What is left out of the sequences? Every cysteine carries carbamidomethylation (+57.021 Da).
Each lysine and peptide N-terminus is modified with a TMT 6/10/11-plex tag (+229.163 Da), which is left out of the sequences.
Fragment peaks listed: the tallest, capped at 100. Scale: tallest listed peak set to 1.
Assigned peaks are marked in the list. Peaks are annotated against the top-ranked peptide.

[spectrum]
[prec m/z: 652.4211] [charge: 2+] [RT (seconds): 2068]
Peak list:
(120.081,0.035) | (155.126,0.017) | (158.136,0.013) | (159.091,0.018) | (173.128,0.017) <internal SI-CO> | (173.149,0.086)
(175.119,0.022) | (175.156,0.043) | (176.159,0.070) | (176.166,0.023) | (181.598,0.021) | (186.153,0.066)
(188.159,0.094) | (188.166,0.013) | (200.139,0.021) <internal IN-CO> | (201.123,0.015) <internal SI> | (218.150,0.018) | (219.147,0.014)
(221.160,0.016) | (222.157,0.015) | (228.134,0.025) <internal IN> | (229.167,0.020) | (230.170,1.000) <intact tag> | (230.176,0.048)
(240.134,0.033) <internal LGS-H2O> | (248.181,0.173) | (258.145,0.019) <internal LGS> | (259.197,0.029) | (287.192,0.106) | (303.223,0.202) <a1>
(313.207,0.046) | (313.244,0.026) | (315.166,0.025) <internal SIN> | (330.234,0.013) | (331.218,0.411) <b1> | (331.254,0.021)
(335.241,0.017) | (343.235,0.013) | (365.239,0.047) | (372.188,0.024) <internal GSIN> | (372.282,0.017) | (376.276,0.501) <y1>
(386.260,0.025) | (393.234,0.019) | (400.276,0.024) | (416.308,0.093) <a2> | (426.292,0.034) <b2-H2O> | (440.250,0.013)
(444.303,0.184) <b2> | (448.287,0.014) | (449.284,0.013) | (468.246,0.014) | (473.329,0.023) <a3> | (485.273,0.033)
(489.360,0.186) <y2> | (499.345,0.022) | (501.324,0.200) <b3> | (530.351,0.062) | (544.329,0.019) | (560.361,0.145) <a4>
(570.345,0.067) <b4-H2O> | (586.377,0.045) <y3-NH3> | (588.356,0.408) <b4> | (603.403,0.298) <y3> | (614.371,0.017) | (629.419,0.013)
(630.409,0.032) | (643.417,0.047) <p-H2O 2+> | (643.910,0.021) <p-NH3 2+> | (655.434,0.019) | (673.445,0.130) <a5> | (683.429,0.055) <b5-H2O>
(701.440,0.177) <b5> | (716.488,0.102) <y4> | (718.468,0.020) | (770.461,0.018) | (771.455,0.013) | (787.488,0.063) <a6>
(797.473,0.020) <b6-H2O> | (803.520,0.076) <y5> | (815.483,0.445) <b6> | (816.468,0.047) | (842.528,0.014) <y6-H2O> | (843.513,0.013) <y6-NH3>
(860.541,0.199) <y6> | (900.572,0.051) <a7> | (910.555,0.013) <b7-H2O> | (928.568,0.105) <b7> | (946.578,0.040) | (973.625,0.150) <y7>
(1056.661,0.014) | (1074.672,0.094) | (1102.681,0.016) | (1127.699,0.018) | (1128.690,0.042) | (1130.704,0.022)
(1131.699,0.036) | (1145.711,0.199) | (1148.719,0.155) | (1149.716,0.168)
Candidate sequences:
1. TLGSINIK - 99%
Modified residues: only the fixed ones | Formula: C53[13C]8H108N12[15N]2O16 | Theoretical neutral mass: 1302.8277 Da | Precursor error: -0.0 ppm | Matched intensity: 70% | Order not shown by the fragments: none

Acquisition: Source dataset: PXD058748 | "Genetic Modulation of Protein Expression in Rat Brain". Organism of origin: Rattus norvegicus. Recorded for this sample: material: whole brain. Digestion of the proteins employed trypsin. Instrument used: Orbitrap Fusion. Fragmentation used: HCD.